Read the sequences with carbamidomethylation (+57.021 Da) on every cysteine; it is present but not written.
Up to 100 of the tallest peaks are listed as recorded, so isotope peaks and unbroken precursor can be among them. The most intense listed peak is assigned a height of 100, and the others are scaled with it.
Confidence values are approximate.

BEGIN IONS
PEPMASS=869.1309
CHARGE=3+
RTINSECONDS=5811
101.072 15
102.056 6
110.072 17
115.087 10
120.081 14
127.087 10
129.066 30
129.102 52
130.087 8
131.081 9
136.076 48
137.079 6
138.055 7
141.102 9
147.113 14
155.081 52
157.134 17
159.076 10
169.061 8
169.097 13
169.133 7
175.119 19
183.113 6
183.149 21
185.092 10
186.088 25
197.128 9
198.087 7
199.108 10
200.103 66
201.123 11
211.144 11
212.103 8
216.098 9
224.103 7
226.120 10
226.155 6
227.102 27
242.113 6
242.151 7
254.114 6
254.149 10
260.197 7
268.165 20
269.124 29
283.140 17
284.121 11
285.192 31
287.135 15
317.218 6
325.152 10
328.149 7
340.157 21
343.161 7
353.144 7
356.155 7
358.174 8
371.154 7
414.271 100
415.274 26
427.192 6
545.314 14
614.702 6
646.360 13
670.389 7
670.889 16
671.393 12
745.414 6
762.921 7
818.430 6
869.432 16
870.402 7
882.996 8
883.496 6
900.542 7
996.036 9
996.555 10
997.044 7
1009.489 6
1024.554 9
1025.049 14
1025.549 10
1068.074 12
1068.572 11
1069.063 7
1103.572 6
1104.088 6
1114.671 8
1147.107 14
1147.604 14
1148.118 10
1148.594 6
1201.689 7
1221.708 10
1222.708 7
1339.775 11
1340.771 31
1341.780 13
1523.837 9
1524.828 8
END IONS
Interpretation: AGAISASGPELQGAGHSKLQVTMPGIK, 99%
Mods: none
Calculated monoisotopic mass: 2604.3694 Da
Mass error: +0.6 ppm
Bond coverage: 18 of 26
Source protein: Neuroblast differentiation-associated protein AHNAK (AHNAK, Q09666)
Residues: 226-252
Taxon: Homo sapiens
Order taken from the database: A1-G2, P9-E10, L11-Q12, G13-H16, K18-Q20
What each peak is: a2 (101.072), immonium E (102.056), immonium H (110.072), b2 (129.066), y1-H2O (129.102), y1-NH3 (130.087), y1 (147.113), int. GAG (186.088), int. ASG-H2O (198.087), b3 (200.103), int. ASG (216.098), int. SGP-H2O (224.103), int. SGP (242.113), int. GAI (242.151), y2 (260.197), int. PGI (268.165), y3 (317.218), int. SGPE (371.154), y4 (414.271), y4+i (415.274), y5 (545.314), y6 (646.360), y7 (745.414), y17²⁺ (882.996), y17²⁺+i (883.496), y19²⁺ (996.036), y20²⁺ (1024.554), y20²⁺+i (1025.049), y20²⁺+2i (1025.549), y21²⁺ (1068.074), y21²⁺+i (1068.572), y22²⁺ (1103.572), y10 (1114.671), y23²⁺ (1147.107), y23²⁺+i (1147.604), y11 (1201.689), y15 (1523.837), y15+i (1524.828)

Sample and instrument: The sample was taken from Homo sapiens. Experimental condition: material: peripheral blood mononuclear cells; treatment: inflammatory stimulation plus dexamethasone; extract: nuclear proteins; method: Q Exactive LC-MS/MS. Digestion protease: trypsin. Peptide fragmentation: HCD.